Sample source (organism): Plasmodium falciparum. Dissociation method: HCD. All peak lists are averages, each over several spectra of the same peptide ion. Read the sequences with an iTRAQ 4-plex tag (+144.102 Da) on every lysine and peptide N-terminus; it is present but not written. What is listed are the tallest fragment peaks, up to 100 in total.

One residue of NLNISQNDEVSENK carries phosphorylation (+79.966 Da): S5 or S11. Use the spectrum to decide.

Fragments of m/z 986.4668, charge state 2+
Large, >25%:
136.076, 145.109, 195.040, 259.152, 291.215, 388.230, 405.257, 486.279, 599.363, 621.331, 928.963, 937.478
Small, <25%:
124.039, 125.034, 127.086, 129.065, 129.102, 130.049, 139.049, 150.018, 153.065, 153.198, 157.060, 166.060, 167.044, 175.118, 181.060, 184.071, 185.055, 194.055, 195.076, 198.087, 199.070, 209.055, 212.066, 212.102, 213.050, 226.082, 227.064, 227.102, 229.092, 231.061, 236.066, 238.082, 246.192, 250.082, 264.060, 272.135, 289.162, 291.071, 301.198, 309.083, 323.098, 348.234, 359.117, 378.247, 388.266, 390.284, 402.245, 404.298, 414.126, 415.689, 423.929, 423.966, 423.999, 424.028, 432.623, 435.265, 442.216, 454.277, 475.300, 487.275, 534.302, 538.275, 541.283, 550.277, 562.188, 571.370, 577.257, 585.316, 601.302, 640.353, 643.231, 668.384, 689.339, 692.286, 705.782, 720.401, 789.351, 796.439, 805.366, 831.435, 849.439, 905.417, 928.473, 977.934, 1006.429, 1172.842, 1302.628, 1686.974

When tested against y(4) at 621.331, y(5) at 720.401 and y(6) at 849.439, the placement at S5 holds and the placement at S11 does not. Site = S5; peptide = NLNIS[Phospho]QNDEVSENK.

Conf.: 0.99
Fragment matches:
937.478 → precursor-98(2+)
291.215 → y(1)
486.279 → b(3)
621.331 → y(4)
405.257 → y(2)
145.109 → tag ion
259.152 → b(1)
599.363 → b(4)
388.230 → y(2)-17
720.401 → y(5)
849.439 → y(6)
571.370 → a(4)
831.435 → y(6)-18
668.384 → b(5)-98
534.302 → y(3)
796.439 → b(6)-98
487.275 → b(3)+i
359.117 → NDE internal